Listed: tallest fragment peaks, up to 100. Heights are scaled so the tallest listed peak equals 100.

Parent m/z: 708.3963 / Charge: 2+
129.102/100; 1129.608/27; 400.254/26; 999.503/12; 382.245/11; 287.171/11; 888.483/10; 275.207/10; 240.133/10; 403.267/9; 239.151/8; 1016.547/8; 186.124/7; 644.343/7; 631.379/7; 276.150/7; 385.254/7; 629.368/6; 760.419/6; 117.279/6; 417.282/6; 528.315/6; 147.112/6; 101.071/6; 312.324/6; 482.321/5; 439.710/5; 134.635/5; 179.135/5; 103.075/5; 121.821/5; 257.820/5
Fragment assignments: 147.11 = y1, 275.21 = y2, 403.27 = y3, 631.38 = y5, 760.42 = y6, 888.48 = y7, 1016.55 = y8, 1129.61 = y9, 629.37 = y10^2, 287.17 = b3, 400.25 = b4, 528.32 = b5, 129.10 = y1-H2O, 385.25 = y3-H2O, 999.50 = y8-NH3, 382.25 = b4-H2O, 186.12 = internal GK, 101.07 = Imm-Q
Putative IDs:
- TGKLQQEEVQKK (prob. 99%)
Modifications: none
Elemental formula: C60H106N18O21
Calculated mass: 1414.7780 Da
Precursor mass error: +0.0 ppm
Explained intensity: 77%
Bond coverage: 9 of 11
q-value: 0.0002
Species: Homo sapiens

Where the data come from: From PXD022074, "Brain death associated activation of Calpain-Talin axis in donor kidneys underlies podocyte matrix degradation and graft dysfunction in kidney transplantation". The origin of the sample is Homo sapiens. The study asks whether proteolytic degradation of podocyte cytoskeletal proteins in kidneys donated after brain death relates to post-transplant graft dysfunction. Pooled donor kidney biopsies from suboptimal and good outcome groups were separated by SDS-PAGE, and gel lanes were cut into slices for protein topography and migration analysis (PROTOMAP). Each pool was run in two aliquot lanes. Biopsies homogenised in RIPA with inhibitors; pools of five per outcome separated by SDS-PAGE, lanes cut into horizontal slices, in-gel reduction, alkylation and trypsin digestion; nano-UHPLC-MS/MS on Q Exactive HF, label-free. Sample details: run type: fraction series; material: kidney cortex biopsy, pooled; fraction: gel slice 06. Digestion enzyme: trypsin. Note that the instrument was Q Exactive HF.